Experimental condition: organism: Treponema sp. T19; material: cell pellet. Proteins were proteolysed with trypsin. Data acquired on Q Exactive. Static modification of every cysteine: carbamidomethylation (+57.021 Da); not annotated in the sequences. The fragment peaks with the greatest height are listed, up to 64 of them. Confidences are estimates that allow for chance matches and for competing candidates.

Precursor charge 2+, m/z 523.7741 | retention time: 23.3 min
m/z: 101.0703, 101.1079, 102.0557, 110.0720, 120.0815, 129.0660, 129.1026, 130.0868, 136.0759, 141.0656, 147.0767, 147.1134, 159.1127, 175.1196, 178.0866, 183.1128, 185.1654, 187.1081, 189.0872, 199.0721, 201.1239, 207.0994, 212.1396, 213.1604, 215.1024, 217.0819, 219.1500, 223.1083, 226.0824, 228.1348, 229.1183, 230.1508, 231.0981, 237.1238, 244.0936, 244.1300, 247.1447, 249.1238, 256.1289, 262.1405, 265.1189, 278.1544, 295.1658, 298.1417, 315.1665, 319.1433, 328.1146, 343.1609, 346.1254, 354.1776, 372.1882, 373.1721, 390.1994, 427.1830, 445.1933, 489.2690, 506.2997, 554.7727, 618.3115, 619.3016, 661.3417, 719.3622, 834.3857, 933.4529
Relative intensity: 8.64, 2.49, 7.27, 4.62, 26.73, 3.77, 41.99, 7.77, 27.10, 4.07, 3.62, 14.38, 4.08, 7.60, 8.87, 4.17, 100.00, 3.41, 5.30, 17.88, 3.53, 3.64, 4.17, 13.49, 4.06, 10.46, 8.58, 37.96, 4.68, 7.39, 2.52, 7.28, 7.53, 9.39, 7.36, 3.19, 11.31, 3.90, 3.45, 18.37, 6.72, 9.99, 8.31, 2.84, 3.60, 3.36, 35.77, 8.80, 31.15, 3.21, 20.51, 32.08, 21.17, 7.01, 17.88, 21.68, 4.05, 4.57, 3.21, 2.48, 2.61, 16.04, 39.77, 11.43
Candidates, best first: {"IVDTEVQDK": "99%"}
Molecular formula: C44H75N11O18 | Monoisotopic mass: 1045.5292 Da | Cleavages seen: 8 of 8 | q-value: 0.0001 | Stretches of unproven order: none
Assignments: 147.11 (y1); 262.14 (y2); 390.20 (y3); 489.27 (y4); 618.31 (y5); 719.36 (y6); 834.39 (y7); 933.45 (y8); 213.16 (b2); 129.10 (y1-H2O); 130.09 (y1-NH3); 244.13 (y2-H2O); 372.19 (y3-H2O); 373.17 (y3-NH3); 185.17 (a2); 187.11 (VD-CO internal); 189.09 (DT-CO internal); 199.07 (DT-H2O internal); 201.12 (EV-CO internal); 215.10 (VD internal); 217.08 (DT internal); 228.13 (VQ internal); 229.12 (EV internal); 231.10 (TE internal); 244.09 (QD internal); 328.11 (DTE-H2O internal); 343.16 (VQD internal); 346.13 (DTE internal); 445.19 (VDTE internal); 101.07 (Q immonium); 101.11 (K immonium); 102.06 (E immonium)